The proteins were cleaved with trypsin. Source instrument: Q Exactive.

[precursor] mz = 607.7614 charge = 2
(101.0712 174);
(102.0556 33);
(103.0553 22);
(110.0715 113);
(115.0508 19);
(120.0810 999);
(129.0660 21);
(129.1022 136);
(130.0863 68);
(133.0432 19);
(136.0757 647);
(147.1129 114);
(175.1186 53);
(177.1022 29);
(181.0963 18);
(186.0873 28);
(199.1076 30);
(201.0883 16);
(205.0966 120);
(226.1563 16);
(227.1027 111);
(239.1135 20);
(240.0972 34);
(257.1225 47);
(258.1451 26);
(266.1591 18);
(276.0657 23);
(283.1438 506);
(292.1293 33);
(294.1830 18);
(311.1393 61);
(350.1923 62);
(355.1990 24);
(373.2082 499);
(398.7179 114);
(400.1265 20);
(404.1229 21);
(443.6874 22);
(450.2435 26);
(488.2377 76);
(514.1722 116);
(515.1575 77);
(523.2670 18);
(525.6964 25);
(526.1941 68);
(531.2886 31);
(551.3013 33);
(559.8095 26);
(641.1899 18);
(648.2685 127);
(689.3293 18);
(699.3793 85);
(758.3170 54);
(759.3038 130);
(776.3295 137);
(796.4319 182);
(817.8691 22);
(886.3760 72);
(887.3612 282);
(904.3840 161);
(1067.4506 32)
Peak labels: 120.0810 (imm. F), 136.0757 (imm. Y), 283.1438 (a2), 373.2082 (y3), 887.3612 (y7-NH3), 101.0712 (imm. Q), 904.3840 (y7), 776.3295 (y6), 129.1022 (y1-H2O), 759.3038 (y6-NH3), 648.2685 (y5), 147.1129 (y1), 227.1027 (PE internal), 488.2377 (y4), 886.3760 (y7-H2O), 130.0863 (y1-NH3), 311.1393 (b2), 758.3170 (y6-H2O), 102.0556 (imm. E), 292.1293 (YQ internal), 1067.4506 (y8), 199.1076 (PE-CO internal), 258.1451 (y2-H2O), 355.1990 (y3-H2O), 276.0657 (C(+57.02)D internal), 443.6874 (y7-H2O^2), 404.1229 (QC(+57.02)D internal), 133.0432 (imm. C(cam))
Proposed sequence: FYQQC(+57.02)DPEK [99%]
Elemental formula: C53H75N13O18S; Calculated monoisotopic mass: 1213.5074 Da; Explained intensity: 75%; Bonds covered: 7 of 8; Observed mass: 1213.508 Da; Stretches of unproven order: P7-E8